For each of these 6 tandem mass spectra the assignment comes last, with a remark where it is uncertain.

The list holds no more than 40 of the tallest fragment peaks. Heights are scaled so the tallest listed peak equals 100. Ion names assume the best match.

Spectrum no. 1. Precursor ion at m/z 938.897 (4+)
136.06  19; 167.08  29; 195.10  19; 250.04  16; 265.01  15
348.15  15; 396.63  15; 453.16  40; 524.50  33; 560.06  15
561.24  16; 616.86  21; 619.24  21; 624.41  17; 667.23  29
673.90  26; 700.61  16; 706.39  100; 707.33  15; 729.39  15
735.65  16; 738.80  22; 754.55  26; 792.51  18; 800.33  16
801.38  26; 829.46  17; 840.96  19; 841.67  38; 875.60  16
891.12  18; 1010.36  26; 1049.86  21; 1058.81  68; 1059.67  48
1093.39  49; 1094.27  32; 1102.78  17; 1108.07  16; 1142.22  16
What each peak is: no ion series assigned
Peptide: none found

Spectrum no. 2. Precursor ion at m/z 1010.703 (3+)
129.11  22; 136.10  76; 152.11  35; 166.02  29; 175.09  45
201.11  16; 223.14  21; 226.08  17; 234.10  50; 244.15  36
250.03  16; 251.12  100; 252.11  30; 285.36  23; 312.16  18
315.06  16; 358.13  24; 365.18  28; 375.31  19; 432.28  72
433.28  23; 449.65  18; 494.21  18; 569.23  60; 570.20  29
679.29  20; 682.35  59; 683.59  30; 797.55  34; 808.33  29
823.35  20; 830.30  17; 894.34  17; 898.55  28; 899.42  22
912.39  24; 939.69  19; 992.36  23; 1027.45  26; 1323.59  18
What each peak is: no ion series assigned
Peptide: no reliable match

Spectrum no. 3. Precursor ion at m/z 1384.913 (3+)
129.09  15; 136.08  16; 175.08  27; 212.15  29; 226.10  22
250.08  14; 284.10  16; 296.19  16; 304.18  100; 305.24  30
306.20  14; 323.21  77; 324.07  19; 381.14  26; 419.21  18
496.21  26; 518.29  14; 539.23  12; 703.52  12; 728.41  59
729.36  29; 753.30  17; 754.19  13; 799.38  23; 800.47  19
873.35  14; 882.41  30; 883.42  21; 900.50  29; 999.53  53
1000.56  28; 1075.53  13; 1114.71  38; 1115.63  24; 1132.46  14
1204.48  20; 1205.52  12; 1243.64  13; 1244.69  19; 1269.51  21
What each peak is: no ion series assigned
Peptide: no confident match

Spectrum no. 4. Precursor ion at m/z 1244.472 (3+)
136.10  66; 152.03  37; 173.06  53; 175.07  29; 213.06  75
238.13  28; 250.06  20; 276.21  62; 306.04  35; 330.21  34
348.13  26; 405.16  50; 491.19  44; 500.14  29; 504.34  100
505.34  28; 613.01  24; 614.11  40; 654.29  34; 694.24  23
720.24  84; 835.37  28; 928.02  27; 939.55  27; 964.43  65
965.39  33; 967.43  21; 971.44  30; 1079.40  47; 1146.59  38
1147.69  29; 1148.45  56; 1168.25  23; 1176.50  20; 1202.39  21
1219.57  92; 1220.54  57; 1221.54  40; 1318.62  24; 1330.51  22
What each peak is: no ion series assigned
Peptide: none found

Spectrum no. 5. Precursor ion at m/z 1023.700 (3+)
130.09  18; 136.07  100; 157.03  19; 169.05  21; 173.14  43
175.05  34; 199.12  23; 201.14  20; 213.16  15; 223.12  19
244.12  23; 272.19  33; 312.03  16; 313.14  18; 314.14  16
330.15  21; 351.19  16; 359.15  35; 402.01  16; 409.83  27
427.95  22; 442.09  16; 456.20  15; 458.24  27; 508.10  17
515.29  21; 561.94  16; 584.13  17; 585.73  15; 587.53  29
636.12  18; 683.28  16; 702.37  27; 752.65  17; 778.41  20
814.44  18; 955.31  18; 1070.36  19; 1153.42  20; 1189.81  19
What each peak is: no ion series assigned
Peptide: no reliable match

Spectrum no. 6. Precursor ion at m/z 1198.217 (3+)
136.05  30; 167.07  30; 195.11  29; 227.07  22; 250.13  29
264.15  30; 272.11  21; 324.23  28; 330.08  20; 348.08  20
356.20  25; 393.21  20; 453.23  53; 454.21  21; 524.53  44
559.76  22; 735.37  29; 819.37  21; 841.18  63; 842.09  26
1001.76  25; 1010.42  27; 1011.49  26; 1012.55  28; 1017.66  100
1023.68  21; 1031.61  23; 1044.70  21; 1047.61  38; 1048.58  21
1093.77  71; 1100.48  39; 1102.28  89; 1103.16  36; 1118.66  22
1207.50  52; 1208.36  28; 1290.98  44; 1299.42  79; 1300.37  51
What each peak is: no ion series assigned
Peptide: none found

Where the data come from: The sample comes from Mus musculus. Spectra from Orbitrap Fusion Lumos. Fragment tolerance: 0.5 m/z.